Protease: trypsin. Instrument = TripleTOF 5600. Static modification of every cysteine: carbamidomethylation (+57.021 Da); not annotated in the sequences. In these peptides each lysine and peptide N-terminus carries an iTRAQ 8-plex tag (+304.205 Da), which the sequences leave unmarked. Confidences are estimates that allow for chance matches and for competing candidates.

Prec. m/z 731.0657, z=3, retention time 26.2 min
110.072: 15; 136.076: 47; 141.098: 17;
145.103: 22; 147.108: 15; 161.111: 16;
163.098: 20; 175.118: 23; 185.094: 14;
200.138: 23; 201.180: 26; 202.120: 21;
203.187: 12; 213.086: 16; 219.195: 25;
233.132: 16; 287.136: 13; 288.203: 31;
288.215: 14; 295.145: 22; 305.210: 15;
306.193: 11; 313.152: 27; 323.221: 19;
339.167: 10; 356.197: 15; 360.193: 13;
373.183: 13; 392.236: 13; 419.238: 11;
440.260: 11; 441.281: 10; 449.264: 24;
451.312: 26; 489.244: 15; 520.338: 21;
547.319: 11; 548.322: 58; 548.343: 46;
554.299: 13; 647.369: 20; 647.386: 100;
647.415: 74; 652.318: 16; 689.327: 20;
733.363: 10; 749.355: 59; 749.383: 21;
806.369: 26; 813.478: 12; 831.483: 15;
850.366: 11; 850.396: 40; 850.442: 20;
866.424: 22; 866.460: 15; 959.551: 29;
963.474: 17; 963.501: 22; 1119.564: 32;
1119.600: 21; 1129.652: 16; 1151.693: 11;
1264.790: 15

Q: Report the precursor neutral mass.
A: Evaluating 3 × (m/z − 1.00728) gives 2190.175 Da.

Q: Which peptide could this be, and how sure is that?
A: SGVVPSQIGVITPYEGQR - 99%

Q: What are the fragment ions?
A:
- 136.076: Y immonium
- 175.118: y1+
- 305.210: tag ion
- 313.152: int. PSQ
- 360.193: y3+
- 449.264: b2+
- 489.244: y4+
- 520.338: a3+
- 548.343: b3+
- 647.415: b4+
- 652.318: y5+
- 749.355: y6+
- 813.478: b6-H2O+
- 831.483: b6+
- 850.396: y7+
- 959.551: b7+
- 963.501: y8+
- 1119.564: y10+
- 1129.652: b9+

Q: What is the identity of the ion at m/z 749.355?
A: Peak at m/z 749.355, assigned y6+: the last 6 residues (PYEGQR), charge 1+.

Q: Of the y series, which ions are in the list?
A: y1, y3, y4, y5, y6, y7, y8 and y10.

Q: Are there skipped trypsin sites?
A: No missed sites.

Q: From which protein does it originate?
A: Uncharacterized protein (Ahy_Scaffold1g107042, A0A444WU83), residues 799 to 816.